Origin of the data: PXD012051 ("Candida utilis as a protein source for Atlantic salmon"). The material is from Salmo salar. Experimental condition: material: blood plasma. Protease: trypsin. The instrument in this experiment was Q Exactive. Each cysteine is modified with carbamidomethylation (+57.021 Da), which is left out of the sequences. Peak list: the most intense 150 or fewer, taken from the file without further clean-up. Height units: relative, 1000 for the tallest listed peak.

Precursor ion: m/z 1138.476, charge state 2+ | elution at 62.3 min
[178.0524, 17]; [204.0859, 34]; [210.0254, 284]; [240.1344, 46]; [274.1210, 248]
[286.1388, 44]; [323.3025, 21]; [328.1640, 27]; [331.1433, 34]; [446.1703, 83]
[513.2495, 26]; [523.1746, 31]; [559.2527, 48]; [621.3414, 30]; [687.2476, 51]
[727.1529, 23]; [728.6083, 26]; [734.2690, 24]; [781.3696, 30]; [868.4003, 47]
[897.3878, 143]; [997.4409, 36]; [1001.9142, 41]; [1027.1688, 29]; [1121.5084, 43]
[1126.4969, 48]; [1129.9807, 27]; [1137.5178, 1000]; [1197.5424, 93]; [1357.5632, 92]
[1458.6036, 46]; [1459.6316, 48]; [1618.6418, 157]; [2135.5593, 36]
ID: LCLGDVCTCAEESCSMQKK
Reliability: 0.99
Other possibilities: nothing close
Modifications: only the fixed ones; Calculated monoisotopic mass: 2274.9411 Da; Matched intensity: 37%; Bond coverage: 11 of 18; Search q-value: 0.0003; Residues whose order the peaks leave open: L1-C2, L3-D5, S15-K19
Annotated peaks:
* 621.3414 = y5
* 781.3696 = y6 +C
* 868.4003 = y7 +S
* 997.4409 = y8 +E
* 1126.4969 = y9 +E
* 1197.5424 = y10 +A
* 1357.5632 = y11 +C
* 1458.6036 = y12 +T
* 1618.6418 = y13 +C
* 1001.9142 = y17++
* 274.1210 = b2 +LC
* 559.2527 = b5 +LGD
* 1129.9807 = prec-NH3++
* 286.1388 = int. LGD
* 331.1433 = int. CLG
* 446.1703 = int. CLGD